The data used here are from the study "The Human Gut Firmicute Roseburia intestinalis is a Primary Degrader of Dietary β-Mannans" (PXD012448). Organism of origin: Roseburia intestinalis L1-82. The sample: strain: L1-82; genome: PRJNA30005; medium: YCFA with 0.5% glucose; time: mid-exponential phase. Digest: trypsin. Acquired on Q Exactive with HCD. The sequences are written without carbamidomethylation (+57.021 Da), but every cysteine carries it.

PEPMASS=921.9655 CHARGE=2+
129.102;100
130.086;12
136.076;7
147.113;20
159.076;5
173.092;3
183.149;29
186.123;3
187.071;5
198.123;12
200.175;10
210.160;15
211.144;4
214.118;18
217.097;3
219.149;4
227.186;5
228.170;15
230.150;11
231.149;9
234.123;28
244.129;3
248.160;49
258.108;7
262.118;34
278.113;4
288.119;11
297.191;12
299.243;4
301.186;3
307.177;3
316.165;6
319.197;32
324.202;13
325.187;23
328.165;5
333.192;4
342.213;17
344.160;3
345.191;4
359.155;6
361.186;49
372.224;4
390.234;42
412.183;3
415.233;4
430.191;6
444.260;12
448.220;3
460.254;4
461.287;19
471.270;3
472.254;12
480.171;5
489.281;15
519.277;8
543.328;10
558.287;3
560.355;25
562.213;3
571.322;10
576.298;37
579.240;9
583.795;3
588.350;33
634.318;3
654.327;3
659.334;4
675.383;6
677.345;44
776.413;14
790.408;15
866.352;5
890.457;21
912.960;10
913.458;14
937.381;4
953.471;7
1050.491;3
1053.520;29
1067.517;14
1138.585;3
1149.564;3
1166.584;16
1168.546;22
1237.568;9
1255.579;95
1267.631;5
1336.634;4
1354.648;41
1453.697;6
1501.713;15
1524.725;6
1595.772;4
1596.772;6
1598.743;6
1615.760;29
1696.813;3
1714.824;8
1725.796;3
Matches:
* KVNFVSDYNVTGEAATK (99%)
Modifications: none
Calculated monoisotopic mass: 1841.9159 Da
Mass error: +0.3 ppm
Share of listed intensity explained: 88%
Cleavages seen: 16 of 16
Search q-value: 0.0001
From protein: Phosphoglycerate kinase (pgk, C7GDN2)
Location: 89-105
Order not shown by the fragments: none
Identified fragments:
y1-H2O 129.102
y12 1255.579
VNF internal 361.186
y2 248.160
y7 677.345
y4 390.234
y13 1354.648
y6 576.298
NF internal 262.118
b5 588.350
y3 319.197
y10 1053.520
y15 1615.760
NF-CO internal 234.123
a5 560.355
b3-NH3 325.187
y11 1168.546
y9 890.457
y1 147.113
a4 461.287
VN internal 214.118
b3 342.213
b10 1166.584
b4 489.281
b2-H2O 210.160
y14 1501.713
b7 790.408
b2 228.170
precursor-NH3²⁺ 913.458
b9 1067.517
y8 776.413
b3-H2O 324.202
b4-NH3 472.254
y1-NH3 130.086
TGE internal 288.119
y2-H2O 230.150
precursor-H2O²⁺ 912.960
b5-NH3 571.322
a2 200.175
y12-H2O 1237.568
y16 1714.824
y5 519.277
b8 953.471
immonium Y 136.076
GEA internal 258.108
b14 1524.725
b6 675.383
y15-NH3 1598.743
TGEA internal 359.155
b13 1453.697
b15 13C 1596.772
GE internal 187.071
b11 1267.631
SDYN internal 480.171
TG internal 159.076
VNFV internal 460.254
y7-H2O 659.334
y4-H2O 372.224
y13-H2O 1336.634
YN internal 278.113
b15 1595.772
b2-NH3 211.144
y6-H2O 558.287
AT internal 173.092
AAT internal 244.129
b4-H2O 471.270
NFVS internal 448.220
VN-CO internal 186.123
y3-H2O 301.186
b11²⁺ 634.318
a10 1138.585
b10-NH3 1149.564
b10²⁺ 583.795
b9-NH3 1050.491
b16 1696.813